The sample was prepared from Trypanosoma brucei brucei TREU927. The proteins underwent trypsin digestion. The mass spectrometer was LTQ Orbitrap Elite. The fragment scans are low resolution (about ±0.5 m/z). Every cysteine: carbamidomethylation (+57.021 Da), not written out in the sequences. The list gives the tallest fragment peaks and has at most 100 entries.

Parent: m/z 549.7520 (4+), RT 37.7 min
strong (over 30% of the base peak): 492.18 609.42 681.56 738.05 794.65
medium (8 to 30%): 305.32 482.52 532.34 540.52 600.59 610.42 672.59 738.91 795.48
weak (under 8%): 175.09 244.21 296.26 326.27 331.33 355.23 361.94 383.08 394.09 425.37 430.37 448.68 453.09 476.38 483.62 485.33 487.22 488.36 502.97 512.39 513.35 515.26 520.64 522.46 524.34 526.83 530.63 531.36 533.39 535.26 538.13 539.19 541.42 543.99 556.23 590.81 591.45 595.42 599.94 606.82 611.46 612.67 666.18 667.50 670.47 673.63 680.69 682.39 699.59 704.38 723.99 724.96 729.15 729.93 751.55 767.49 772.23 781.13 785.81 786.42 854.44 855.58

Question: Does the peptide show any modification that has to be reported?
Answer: No, none.

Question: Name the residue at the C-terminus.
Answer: It is arginine (R).

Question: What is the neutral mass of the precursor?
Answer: It is 2194.979 Da, since (m/z − 1.00728) × 4 gives that value.

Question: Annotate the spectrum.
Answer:
y1 175.09
y3 425.37
y4 512.39
y5 609.42
y5²⁺ 305.32
b10²⁺ 681.56
b11²⁺ 738.05
b11³⁺ 492.18
b12²⁺ 794.65
b4-H2O 532.34
b10-H2O²⁺ or b10-NH3²⁺ 672.59
y4+i 513.35
b4-H2O+i 533.39
y5+i 610.42

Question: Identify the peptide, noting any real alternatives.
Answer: HCHDTCNWSYLIPSLHR
Estimated confidence: 99%

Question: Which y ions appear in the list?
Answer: y1, y3, y4 and y5.

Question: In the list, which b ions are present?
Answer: b10, b11 and b12.